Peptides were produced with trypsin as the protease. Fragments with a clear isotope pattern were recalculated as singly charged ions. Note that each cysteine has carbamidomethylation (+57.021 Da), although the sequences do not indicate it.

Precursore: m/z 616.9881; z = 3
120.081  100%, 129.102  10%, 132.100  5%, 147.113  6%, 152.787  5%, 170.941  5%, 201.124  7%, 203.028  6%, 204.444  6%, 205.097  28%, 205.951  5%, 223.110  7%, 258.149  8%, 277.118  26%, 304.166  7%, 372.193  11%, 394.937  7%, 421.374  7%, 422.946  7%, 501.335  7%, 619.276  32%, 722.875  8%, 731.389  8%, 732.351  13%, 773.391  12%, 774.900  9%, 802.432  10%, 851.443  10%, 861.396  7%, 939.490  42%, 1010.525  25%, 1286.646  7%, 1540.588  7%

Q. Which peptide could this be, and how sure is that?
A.
* FGVTASYLAHADDLQIK - near certain, 99%

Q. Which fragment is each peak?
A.
120.081: F immonium
129.102: y1-H2O
147.113: y1
201.124: internal VT
205.097: b2
304.166: b3
501.335: y4
722.875: y13^2
731.389: y6
802.432: y7
851.443: y16^2
939.490: y8
1010.525: y9

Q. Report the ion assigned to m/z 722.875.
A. What appears at m/z 722.875 is y13^2, namely the last 13 residues (ASYLAHADDLQIK), charge 2+.

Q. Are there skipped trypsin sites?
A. Zero.

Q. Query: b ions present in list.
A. b2 and b3.

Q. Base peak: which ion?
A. m/z 120.081 is due to F immonium, that is, the immonium ion of phenylalanine.